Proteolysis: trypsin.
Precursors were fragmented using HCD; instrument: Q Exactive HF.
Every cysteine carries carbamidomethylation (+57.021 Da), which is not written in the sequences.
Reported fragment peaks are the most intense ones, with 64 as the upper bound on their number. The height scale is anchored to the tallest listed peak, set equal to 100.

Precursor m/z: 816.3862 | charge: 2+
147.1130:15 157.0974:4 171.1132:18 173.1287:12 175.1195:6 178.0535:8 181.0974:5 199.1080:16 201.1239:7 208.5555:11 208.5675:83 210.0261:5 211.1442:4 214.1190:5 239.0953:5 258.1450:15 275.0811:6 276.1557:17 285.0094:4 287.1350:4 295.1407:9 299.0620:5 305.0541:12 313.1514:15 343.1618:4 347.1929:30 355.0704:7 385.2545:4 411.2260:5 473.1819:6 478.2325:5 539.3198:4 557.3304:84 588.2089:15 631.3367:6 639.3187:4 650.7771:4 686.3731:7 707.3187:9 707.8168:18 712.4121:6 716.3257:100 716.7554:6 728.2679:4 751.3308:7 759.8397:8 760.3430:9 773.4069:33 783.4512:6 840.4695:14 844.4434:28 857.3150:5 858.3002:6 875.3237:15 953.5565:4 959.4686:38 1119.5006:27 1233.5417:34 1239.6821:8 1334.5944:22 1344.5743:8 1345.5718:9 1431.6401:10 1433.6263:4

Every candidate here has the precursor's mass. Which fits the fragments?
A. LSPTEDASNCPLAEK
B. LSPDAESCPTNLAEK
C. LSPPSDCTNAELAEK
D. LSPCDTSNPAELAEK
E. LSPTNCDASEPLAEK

E, peptide LSPTNCDASEPLAEK. b and y ions matched: 10 for A, 8 for B, 8 for C, 8 for D and 15 for E.

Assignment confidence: confident
Ions assigned:
y1: 147.1130
int PT-CO: 171.1132
a2: 173.1287
int PT-H2O: 181.0974
int PT: 199.1080
b2: 201.1239
int PL: 211.1442
y2-H2O: 258.1450
int NC: 275.0811
y2: 276.1557
int PTN-H2O: 295.1407
int PTN: 313.1514
y3: 347.1929
int EPLA: 411.2260
int PTNC: 473.1819
y5-H2O: 539.3198
y5: 557.3304
int PTNCD: 588.2089
y6: 686.3731
y13-H2O^2+: 707.3187
y13-NH3^2+: 707.8168
y13^2+: 716.3257
y14-NH3^2+: 751.3308
y14^2+: 759.8397
y14^2+ 13C: 760.3430
y7: 773.4069
y8: 844.4434
y9: 959.4686
y10: 1119.5006
y11: 1233.5417
y12: 1334.5944
y13: 1431.6401